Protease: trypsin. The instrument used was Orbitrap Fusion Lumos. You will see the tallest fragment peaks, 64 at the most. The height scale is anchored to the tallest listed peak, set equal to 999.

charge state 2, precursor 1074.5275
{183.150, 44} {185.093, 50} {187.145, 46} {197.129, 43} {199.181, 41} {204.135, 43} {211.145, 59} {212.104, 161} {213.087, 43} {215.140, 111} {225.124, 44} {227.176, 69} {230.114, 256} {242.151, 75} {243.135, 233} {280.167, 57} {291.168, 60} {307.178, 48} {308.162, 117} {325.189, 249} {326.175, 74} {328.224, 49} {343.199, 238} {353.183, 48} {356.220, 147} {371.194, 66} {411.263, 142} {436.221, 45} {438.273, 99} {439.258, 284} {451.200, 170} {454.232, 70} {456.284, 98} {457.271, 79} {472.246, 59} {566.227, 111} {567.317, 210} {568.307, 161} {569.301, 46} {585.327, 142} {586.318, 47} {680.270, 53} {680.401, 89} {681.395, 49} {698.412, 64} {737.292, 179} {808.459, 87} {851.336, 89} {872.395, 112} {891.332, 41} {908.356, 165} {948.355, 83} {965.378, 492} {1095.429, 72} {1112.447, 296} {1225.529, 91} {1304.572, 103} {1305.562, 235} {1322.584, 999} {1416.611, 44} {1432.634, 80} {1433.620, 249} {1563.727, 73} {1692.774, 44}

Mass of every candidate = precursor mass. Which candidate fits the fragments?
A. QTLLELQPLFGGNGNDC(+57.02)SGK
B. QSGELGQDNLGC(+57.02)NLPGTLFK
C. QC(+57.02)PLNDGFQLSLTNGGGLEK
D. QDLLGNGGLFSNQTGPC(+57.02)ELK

A; QTLLELQPLFGGNGNDC(+57.02)SGK.

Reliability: almost certain
Identified fragments:
183.150 → int PL-CO
187.145 → int TL-CO
197.129 → int TL-H2O
199.181 → int LL-CO
204.135 → y2
211.145 → int PL
212.104 → b2-H2O
213.087 → b2-NH3
215.140 → int TL
225.124 → int LE-H2O
227.176 → int LL
230.114 → b2
242.151 → int LQ
243.135 → int LE
291.168 → y3
325.189 → b3-H2O
326.175 → b3-NH3
328.224 → int TLL
343.199 → b3
353.183 → int ELQ-H2O
356.220 → int LLE
371.194 → int ELQ
438.273 → b4-H2O
439.258 → b4-NH3
451.200 → y4
456.284 → b4
457.271 → int TLLE
566.227 → y5
567.317 → b5-H2O
585.327 → b5
680.270 → y6
680.401 → b6-H2O
698.412 → b6
737.292 → y7
808.459 → b7-H2O
851.336 → y8
891.332 → y9-NH3
908.356 → y9
948.355 → y10-NH3
965.378 → y10
1095.429 → y11-NH3
1112.447 → y11
1225.529 → y12
1304.572 → y13-H2O
1305.562 → y13-NH3
1322.584 → y13
1432.634 → y14-H2O
1433.620 → y14-NH3
1563.727 → y15
1692.774 → y16